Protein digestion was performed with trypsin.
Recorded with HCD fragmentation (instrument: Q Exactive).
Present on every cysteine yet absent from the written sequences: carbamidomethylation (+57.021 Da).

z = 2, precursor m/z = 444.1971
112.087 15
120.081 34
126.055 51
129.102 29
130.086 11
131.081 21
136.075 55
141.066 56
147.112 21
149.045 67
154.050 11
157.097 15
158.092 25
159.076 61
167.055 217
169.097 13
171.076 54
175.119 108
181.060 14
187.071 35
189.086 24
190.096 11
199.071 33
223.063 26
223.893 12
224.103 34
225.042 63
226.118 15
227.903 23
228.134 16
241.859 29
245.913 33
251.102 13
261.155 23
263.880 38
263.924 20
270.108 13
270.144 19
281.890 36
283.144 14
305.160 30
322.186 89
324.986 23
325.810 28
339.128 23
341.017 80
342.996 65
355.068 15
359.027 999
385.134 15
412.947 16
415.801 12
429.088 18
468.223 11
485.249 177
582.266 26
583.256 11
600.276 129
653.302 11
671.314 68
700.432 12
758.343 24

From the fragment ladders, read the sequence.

The precursor, m/z 444.1971 with charge state 2+, has neutral mass 886.380 Da.

y series, read from the C-terminus, starting from water plus a proton (19.018):
y1 175.119: +156.101 = R
y2 322.186: +147.067 = F
y3 485.249: +163.063 = Y
y4 600.276: +115.027 = D
y5 671.314: +71.038 = A
y6 758.343: +87.029 = S
Final y -> MH+: 129.04 = E

Peptide matched to the spectrum: ESADYFR, computed mass 886.382 Da.

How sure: confident, 99%
Peak annotations: 112.087 [imm(R-17)], 120.081 [imm(F)], 136.075 [imm(Y)], 158.092 [y1-17], 175.119 [y1], 189.086 [a2], 199.071 [b2-18], 270.108 [b3-18], 305.160 [y2-17], 322.186 [y2], 385.134 [b4-18], 468.223 [y3-17], 485.249 [y3], 582.266 [y4-18], 583.256 [y4-17], 600.276 [y4], 653.302 [y5-18], 671.314 [y5], 758.343 [y6]